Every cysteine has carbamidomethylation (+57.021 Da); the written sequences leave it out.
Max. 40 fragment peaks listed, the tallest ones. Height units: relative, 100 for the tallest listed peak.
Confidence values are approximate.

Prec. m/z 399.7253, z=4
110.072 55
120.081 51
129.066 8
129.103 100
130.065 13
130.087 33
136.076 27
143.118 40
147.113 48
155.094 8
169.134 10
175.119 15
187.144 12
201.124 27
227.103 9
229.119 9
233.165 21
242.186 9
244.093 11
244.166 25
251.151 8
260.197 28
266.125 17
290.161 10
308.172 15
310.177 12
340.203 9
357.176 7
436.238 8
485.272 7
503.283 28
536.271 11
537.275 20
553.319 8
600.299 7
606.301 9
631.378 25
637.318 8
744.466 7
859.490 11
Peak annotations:
* 129.10 = y1-H2O
* 110.07 = Imm-H
* 147.11 = y1
* 143.12 = a2
* 130.09 = y1-NH3
* 260.20 = y2
* 503.28 = y4
* 201.12 = internal ID-CO
* 631.38 = y5
* 266.13 = internal HQ
* 308.17 = b3
* 859.49 = y7
* 244.09 = internal NE
* 290.16 = b3-H2O
* 606.30 = b6-H2O
* 229.12 = internal ID
* 242.19 = y2-H2O
* 251.15 = internal IH
* 744.47 = y6
* 485.27 = y4-H2O
* 357.18 = internal NEL
Top candidate: GIHQSTIDLKNELK (prob. 0.99)
PTMs: none; Calculated monoisotopic mass: 1594.8679 Da; Species: Homo sapiens; Measured neutral mass: 1594.872 Da

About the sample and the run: Sample source (organism): Homo sapiens. Digestion: trypsin. Fragmentation | HCD.